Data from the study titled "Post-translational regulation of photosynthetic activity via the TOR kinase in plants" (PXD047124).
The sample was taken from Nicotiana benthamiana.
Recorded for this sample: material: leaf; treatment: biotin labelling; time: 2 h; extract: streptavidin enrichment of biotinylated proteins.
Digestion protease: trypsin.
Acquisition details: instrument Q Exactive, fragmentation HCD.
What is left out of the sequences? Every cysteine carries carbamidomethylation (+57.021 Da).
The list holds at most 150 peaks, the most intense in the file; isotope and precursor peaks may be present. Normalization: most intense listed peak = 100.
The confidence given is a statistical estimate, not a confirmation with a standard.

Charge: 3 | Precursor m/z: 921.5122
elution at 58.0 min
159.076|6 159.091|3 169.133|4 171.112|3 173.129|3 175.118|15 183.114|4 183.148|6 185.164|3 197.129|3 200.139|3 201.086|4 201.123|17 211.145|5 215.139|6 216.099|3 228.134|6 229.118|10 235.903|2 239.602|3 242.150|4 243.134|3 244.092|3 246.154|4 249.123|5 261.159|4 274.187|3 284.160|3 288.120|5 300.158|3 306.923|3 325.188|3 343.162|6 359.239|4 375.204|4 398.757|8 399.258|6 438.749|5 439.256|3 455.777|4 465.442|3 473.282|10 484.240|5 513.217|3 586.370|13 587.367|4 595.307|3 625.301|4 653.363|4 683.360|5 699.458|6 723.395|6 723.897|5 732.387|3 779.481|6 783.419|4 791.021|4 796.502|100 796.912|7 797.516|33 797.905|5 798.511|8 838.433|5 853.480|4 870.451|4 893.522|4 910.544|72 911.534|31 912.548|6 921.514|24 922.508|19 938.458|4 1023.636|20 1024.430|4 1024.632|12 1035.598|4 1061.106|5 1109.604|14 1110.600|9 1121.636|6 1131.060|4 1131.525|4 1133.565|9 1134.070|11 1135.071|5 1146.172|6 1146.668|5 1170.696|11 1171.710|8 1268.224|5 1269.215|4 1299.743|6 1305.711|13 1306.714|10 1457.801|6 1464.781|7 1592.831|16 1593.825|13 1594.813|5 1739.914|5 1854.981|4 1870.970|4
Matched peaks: 175.12 [y1+ +R]; 246.15 [y2+ +A]; 359.24 [y3+ +L]; 473.28 [y4+ +N]; 586.37 [y5+ +L]; 699.46 [y6+ +I]; 796.50 [y7+ +P]; 398.76 [y7++]; 910.54 [y8+ +N]; 455.78 [y8++]; 1023.64 [y9+ +L]; 1170.70 [y10+ +F]; 1299.74 [y11+ +E]; 1457.80 [y13+ +SA]; 1061.11 [y19++]; 1146.17 [y21++ +GL]; 229.12 [b2+ +DL]; 343.16 [b3+ +N]; 1109.60 [b10+]; 1305.71 [b12+ +PV]; 653.36 [b12++]; 732.39 [b14++ +SA]; 1592.83 [b15+ +E]; 796.91 [b15++]; 1739.91 [b16+ +F]; 870.45 [b16++]; 779.48 [y7-NH3+]; 893.52 [y8-NH3+]; 595.31 [b11-NH3++]; 723.40 [b14-H2O++]; 201.12 [a2+]; 921.51 [precursor+++]; 159.08 [internal SA]; 169.13 [internal PV-CO]; 171.11 [internal GL]; 183.15 [internal PI-CO]; 197.13 [internal PV]; 200.14 [internal LN-CO]; 201.09 [internal AE]; 211.15 [internal PI]; 216.10 [internal NE-CO]; 228.13 [internal LN]; 244.09 [internal NE]; 261.16 [internal FL]; 284.16 [internal PVS]; 288.12 [internal SAE]; 300.16 [internal EGL]; 325.19 [internal LNP]; 375.20 [internal FLN]; 484.24 [internal PVSAE]; 399.26 [y7++ 13C]; 723.90 [b14-H2O++ 13C]; 1024.63 [y9+ 13C]; 1110.60 [b10+ 13C]; 1146.67 [y21++ 13C]; 1171.71 [y10+ 13C]; 1306.71 [b12+ 13C]; 1593.83 [b15+ 13C]
Likeliest peptide: DLNEGLLRPTPVSAEFLNPILNLAR
Estimated probability: 99%
Runners-up: none
Elemental formula: C124H204N34O37
Theoretical neutral mass: 2761.5127 Da
Precursor mass error: +0.8 ppm
Bonds covered: 17 of 24
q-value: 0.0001
Order not fixed by the main ion series: D1-L2, G5-L6, L7-T10, P11-V12, S13-A14